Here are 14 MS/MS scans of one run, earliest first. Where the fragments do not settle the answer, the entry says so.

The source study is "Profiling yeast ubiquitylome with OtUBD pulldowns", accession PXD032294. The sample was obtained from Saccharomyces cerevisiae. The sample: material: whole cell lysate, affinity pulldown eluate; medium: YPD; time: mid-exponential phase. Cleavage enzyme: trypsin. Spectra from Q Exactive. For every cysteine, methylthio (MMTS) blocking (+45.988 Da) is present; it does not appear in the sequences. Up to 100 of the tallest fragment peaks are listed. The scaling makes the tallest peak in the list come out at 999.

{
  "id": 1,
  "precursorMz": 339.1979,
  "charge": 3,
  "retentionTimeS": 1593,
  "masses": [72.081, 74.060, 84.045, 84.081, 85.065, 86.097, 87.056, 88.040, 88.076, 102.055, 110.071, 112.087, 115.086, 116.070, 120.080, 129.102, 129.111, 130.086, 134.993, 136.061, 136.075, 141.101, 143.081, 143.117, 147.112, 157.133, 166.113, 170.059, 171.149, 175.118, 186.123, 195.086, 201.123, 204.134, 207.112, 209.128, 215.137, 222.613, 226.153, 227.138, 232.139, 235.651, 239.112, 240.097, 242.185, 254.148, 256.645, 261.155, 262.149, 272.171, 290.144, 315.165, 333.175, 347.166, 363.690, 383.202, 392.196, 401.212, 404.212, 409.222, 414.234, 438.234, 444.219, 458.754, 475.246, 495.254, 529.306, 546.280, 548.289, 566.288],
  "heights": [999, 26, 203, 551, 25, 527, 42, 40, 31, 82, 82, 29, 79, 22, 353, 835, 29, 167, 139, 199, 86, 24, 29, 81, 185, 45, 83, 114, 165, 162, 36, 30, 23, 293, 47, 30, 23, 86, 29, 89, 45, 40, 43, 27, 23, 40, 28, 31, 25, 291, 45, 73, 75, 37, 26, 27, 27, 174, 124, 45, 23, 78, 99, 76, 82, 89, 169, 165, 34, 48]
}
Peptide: unknown
Precursor neutral mass: 1014.572 Da

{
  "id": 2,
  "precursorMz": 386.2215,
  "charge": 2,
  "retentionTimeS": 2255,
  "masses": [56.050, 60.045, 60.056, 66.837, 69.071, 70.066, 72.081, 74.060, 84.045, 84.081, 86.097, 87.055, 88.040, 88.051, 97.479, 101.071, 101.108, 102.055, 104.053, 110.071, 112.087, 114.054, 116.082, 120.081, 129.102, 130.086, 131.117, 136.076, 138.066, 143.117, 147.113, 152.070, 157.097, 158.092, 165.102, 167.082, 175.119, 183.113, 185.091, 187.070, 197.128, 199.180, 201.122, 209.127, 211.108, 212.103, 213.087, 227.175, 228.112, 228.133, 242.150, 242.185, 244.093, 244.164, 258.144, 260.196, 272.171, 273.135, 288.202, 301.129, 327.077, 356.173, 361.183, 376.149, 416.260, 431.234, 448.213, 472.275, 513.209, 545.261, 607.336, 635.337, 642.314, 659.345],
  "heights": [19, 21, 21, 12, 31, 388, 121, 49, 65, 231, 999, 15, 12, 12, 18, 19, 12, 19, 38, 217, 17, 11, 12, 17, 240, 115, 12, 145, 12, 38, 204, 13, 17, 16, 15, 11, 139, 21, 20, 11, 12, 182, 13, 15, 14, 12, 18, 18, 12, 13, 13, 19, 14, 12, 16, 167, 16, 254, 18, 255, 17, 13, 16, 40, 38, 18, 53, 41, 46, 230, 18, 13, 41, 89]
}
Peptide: unknown
Precursor neutral mass: 770.428 Da

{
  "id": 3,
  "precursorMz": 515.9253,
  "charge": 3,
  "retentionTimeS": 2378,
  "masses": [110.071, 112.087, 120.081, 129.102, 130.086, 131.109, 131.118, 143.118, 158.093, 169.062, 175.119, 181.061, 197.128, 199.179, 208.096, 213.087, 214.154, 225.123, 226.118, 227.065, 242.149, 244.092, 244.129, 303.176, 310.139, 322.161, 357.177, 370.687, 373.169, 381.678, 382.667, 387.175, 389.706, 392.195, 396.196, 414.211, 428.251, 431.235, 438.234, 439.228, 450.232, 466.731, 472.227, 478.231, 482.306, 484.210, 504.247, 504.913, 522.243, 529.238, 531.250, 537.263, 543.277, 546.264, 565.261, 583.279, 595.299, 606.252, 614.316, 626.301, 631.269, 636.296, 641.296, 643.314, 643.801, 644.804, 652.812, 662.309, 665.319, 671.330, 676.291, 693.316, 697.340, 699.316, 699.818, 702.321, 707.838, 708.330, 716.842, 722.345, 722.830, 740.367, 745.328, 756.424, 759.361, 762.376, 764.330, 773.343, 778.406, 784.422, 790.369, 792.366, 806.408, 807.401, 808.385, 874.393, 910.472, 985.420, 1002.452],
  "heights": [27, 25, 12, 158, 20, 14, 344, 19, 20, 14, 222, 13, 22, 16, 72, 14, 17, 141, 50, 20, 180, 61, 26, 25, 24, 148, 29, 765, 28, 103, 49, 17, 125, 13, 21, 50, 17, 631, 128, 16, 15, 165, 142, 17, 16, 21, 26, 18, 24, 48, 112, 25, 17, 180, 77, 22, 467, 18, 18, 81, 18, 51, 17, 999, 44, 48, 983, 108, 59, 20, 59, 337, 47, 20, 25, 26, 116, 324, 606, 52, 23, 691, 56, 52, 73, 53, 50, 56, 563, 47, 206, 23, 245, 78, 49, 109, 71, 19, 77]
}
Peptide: unknown
Precursor neutral mass: 1544.754 Da

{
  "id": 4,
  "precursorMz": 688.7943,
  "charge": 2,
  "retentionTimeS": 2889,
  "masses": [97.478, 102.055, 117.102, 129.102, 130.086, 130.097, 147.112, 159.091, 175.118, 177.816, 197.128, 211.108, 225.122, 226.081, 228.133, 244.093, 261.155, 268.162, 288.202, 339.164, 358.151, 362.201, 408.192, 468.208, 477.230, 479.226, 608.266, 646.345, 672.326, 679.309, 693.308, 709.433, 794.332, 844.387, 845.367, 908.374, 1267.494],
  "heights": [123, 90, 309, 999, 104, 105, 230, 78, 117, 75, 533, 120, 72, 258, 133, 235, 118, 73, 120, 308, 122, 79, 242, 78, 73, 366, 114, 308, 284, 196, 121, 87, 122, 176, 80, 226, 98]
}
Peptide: no reliable match
Precursor neutral mass: 1375.574 Da

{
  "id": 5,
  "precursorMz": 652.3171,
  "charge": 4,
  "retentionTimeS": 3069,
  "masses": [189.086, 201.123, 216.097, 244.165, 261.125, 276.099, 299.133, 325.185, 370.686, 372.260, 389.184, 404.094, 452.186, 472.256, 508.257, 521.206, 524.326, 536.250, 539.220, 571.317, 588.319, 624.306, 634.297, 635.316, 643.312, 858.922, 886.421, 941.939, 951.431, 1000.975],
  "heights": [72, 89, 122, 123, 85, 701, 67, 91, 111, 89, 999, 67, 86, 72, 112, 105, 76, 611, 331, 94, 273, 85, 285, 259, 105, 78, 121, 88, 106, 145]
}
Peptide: no confident match
Precursor neutral mass: 2605.239 Da

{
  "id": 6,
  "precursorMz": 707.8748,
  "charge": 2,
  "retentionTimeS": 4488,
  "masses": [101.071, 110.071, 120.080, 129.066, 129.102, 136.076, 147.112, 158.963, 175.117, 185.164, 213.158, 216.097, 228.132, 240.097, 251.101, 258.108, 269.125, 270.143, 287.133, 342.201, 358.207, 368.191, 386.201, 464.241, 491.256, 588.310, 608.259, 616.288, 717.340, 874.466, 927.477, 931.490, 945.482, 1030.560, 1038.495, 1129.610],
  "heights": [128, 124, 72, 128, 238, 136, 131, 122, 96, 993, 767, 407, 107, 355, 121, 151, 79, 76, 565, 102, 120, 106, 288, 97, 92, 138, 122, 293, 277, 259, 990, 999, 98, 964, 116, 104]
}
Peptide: no peptide assigned
Precursor neutral mass: 1413.735 Da

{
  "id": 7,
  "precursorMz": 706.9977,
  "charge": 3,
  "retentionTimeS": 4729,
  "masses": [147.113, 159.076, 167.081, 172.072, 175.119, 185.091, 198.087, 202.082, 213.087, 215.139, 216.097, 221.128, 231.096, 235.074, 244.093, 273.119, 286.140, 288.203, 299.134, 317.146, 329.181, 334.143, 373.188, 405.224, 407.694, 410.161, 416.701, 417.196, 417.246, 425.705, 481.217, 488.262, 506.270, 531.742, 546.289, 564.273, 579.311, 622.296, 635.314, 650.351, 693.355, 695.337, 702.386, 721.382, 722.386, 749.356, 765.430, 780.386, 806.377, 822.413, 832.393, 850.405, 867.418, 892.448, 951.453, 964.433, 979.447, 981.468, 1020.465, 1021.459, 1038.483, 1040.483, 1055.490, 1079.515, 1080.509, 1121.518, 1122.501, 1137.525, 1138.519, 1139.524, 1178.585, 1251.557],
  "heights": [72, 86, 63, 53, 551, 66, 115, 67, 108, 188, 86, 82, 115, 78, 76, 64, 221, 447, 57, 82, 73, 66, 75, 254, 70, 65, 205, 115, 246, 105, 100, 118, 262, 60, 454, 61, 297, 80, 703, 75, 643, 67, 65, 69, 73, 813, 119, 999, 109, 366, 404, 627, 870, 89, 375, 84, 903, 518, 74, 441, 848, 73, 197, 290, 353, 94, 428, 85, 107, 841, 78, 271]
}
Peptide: no confident match
Precursor neutral mass: 2117.971 Da

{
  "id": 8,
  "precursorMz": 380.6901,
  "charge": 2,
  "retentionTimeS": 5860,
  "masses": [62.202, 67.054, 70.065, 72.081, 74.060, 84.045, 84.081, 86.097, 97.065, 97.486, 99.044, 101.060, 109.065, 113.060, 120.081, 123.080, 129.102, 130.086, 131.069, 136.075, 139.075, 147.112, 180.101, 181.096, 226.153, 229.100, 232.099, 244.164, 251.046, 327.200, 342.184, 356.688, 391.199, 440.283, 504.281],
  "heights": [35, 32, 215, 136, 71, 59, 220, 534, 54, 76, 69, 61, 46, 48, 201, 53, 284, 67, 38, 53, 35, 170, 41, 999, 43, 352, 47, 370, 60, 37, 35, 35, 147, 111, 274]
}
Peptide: none found
Precursor neutral mass: 759.366 Da

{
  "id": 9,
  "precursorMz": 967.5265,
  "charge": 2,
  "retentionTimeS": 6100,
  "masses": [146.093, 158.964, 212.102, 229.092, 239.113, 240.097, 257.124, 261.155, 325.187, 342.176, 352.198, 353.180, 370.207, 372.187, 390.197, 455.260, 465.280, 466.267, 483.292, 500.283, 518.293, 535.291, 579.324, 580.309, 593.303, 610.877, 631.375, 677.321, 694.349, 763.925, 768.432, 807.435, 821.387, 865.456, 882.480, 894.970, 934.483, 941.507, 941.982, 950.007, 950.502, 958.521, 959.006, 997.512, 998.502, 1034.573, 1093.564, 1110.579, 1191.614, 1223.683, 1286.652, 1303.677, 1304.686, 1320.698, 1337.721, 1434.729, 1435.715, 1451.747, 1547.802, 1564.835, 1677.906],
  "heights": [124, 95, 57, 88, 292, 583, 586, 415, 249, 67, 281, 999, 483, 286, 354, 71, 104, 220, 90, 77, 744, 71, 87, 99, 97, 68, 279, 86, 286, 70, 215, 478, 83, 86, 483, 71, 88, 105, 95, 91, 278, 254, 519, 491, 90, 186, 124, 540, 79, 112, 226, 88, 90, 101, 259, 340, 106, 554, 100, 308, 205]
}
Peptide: none found
Precursor neutral mass: 1933.038 Da

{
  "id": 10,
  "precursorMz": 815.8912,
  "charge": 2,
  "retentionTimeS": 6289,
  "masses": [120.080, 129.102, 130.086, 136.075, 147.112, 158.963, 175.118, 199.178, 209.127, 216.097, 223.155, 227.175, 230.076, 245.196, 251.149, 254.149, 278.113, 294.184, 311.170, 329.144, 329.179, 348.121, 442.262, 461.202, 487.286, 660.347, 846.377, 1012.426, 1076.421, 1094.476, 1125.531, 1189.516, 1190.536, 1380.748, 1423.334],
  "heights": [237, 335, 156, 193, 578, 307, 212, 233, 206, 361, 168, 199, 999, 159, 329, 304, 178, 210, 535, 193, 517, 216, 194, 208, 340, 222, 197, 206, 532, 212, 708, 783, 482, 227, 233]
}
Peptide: LSQIIDDNFQM[Oxidation]YK
How sure: 0.90
Calculated mass: 1629.7709 Da | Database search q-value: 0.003 | Precursor neutral mass: 1629.768 Da | Residues the ladder does not order: L1-Q3, N8-Y12
Interpreted peaks: 1189.516 y9, 147.112 y1, 311.170 b3-H2O, 1076.421 y8, 329.179 b3, 129.102 y1-H2O, 120.080 imm(F), 1012.426 y8-CH4SO, 846.377 y6, 442.262 b4, 136.075 imm(Y), 130.086 y1-NH3

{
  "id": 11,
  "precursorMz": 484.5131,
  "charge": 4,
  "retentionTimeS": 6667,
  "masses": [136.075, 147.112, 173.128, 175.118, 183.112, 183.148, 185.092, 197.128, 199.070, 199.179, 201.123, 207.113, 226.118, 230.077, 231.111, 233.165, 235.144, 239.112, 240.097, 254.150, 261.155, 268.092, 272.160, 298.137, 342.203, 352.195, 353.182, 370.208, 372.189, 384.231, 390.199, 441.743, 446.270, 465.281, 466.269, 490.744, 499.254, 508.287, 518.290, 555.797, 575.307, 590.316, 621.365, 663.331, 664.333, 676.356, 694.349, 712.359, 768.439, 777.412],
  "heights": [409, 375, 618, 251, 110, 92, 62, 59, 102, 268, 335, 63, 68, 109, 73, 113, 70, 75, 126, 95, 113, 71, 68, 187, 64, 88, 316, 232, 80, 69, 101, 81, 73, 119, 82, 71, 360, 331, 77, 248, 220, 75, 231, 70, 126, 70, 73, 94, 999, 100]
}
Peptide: unidentified
Precursor neutral mass: 1934.023 Da

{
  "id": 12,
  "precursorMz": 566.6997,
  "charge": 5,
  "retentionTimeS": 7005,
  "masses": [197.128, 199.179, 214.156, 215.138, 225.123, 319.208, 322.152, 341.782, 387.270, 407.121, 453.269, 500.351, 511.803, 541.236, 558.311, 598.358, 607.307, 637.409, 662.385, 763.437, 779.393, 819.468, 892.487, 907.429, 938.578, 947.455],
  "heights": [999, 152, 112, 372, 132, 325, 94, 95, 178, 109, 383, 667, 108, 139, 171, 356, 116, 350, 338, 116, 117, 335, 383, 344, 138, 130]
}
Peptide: unidentified
Precursor neutral mass: 2828.462 Da

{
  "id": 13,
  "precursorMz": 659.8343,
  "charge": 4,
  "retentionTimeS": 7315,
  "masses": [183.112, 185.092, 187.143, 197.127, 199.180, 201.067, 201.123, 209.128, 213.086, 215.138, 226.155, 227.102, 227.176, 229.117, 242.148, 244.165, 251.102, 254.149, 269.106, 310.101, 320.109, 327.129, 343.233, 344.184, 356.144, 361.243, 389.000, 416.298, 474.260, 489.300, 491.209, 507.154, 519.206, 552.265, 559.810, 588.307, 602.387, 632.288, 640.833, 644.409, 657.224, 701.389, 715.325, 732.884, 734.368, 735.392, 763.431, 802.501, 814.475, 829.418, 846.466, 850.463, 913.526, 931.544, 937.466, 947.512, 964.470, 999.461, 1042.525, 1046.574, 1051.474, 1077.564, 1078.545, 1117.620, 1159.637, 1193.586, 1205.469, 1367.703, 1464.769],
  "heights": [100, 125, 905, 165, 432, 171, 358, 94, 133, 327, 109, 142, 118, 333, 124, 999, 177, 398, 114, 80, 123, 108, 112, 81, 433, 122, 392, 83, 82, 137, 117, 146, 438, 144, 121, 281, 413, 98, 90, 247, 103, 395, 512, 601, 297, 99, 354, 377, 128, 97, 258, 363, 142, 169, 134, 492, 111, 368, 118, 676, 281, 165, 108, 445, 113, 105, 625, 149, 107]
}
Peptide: not identified
Precursor neutral mass: 2635.308 Da
A peptide near this m/z would explain some peaks: GTLDETVLQTLK (2+, m/z 659.37): 361.243 y3, 489.300 y4, 602.387 y5, 802.501 y7, 931.544 y8, 1046.574 y9

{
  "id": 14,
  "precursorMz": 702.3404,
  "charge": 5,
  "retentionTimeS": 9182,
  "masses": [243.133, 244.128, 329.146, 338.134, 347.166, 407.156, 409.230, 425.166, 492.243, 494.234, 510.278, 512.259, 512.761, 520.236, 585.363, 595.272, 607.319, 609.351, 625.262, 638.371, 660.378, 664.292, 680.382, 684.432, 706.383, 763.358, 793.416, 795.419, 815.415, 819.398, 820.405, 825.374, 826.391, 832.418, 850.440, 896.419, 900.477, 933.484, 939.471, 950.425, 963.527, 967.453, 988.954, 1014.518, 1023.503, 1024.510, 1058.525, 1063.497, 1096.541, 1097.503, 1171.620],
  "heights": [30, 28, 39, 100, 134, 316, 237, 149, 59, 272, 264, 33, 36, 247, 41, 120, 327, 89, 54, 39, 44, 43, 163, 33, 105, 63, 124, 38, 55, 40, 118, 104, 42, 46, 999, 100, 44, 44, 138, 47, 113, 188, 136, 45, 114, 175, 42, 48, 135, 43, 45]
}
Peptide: none found
Precursor neutral mass: 3506.666 Da